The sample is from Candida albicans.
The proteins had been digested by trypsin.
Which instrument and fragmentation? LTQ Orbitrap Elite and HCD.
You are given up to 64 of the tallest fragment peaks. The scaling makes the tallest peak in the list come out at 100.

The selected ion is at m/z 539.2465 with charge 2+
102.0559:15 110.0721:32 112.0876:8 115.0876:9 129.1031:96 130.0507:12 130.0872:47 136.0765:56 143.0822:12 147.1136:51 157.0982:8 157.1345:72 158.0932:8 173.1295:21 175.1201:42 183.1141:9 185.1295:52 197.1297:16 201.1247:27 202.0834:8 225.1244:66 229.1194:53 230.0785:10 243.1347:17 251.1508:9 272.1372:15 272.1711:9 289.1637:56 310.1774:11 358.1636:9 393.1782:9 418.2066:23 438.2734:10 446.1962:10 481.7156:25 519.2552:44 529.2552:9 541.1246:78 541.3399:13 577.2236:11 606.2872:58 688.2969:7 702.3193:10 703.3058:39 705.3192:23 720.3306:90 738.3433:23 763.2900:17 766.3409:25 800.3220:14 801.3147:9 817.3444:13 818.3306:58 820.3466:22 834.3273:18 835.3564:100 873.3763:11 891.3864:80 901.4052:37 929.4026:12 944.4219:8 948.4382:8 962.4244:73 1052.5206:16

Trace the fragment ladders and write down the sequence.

With m/z 539.2465 and charge 2+, the precursor has a neutral mass of 1076.478 Da.

Starting from water plus a proton (19.018), the y series reads from the C-terminus:
y1 175.1201: +156.1023 = R
y2 289.1637: +114.0436 = N
y3 418.2066: +129.0429 = E
y4 519.2552: +101.0486 = T
y5 606.2872: +87.0320 = S
y6 720.3306: +114.0434 = N
y7 835.3564: +115.0258 = D
y8 948.4382: +113.0818 = L/I
MH+ exceeds the last y ion by 129.05, corresponding to maybe E

The b ions, taken from the N-terminus, build up from a proton (1.007):
b1 130.0507: +129.0434 = maybe E
b2 243.1347: +113.0840 = L/I
b3 358.1636: +115.0289 = D

Together the steps give (129.0434 Da)LDNSTENR, with each open stretch written as its mass. L is written for L/I.

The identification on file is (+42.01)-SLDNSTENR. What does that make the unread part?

129.0434: (+42.01)-S, 129.043 by calculation
The whole peptide comes to 1076.473 Da, against 1076.478 measured.

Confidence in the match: high
Ion assignments: a1 at 102.0559, imm R-NH3 at 112.0876, b1 at 130.0507, y1-NH3 at 158.0932, y1 at 175.1201, b2-H2O at 225.1244, b2 at 243.1347, y2-NH3 at 272.1372, y2 at 289.1637, b3 at 358.1636, y3 at 418.2066, y4 at 519.2552, y5 at 606.2872, y6-H2O at 702.3193, y6-NH3 at 703.3058, y6 at 720.3306, y7-H2O at 817.3444, y7-NH3 at 818.3306, y7 at 835.3564, y8 at 948.4382